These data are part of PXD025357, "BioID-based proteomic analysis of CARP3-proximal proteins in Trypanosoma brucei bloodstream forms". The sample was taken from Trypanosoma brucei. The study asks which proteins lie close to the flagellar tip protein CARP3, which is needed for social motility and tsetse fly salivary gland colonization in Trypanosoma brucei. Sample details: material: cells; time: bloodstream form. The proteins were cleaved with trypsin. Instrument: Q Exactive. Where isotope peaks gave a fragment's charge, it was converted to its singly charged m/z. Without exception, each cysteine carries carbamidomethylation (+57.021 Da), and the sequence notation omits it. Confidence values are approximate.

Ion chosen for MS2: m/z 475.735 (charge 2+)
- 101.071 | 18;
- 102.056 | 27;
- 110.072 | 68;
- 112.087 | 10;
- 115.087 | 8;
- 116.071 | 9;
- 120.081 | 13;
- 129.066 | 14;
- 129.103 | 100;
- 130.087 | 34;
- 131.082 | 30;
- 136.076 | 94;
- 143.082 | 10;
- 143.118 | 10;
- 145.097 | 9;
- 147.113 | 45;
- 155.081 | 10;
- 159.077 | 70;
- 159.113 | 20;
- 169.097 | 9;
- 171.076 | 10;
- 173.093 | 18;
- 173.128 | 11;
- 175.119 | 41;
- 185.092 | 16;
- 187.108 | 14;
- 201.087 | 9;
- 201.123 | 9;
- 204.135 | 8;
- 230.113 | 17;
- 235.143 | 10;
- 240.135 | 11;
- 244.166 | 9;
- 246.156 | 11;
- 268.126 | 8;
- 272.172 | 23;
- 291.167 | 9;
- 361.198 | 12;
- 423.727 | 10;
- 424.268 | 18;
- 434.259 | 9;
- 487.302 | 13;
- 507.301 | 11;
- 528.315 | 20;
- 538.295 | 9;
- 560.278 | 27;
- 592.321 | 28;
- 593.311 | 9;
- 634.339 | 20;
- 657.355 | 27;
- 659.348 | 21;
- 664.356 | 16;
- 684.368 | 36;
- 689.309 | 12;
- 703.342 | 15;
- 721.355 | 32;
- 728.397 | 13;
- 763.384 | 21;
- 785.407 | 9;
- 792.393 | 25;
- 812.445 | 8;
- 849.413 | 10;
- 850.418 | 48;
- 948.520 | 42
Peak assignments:
ion	m/z
y1	147.113
y6	721.355
y7	792.393
y8	849.413
b2	159.077
b3	230.113
y1-H2O	129.103
y1-NH3	130.087
y5-CH4SO	528.315
y6-CH4SO	657.355
y6-H2O	703.342
y7-CH4SO	728.397
a2	131.082
imm Q	101.071
imm E	102.056
Possible identities:
#1 TGAEGQM(+15.99)LK [99%]
Calculated monoisotopic mass: 949.4539 Da
Bond coverage: 4 of 8